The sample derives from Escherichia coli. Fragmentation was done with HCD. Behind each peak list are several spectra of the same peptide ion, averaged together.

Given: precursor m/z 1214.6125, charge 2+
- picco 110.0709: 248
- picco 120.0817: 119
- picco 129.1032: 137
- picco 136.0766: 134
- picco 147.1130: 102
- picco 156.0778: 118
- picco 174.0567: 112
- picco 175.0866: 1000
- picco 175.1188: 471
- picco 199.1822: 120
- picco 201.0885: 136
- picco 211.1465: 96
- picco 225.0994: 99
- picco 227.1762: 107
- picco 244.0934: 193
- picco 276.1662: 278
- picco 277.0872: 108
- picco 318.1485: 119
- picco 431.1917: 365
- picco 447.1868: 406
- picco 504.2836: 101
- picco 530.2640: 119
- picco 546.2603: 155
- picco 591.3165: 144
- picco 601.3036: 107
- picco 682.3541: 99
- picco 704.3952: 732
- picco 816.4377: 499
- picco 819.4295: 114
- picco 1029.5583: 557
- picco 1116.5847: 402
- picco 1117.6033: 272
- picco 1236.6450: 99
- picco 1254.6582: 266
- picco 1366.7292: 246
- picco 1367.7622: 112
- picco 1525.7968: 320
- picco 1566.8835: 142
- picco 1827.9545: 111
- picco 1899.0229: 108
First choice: DLWVASSCSLLHSPIDLSVETR
Probability: 90%
Chemical formula: C106H170N28O35S
Monoisotopic mass: 2427.2104 Da
Cleavages seen: 10 of 21
Source protein: 5-methyltetrahydropteroyltriglutamate--homocysteine methyltransferase (metE, P25665)
Identified fragments:
110.0709,H immonium
175.1188,y1
276.1662,y2
504.2836,y4
591.3165,y5
704.3952,y6
819.4295,y7
1029.5583,y9
1116.5847,y10
1117.6033,y10 iso1
1236.6450,y11-NH3
1366.7292,y12
1566.8835,y14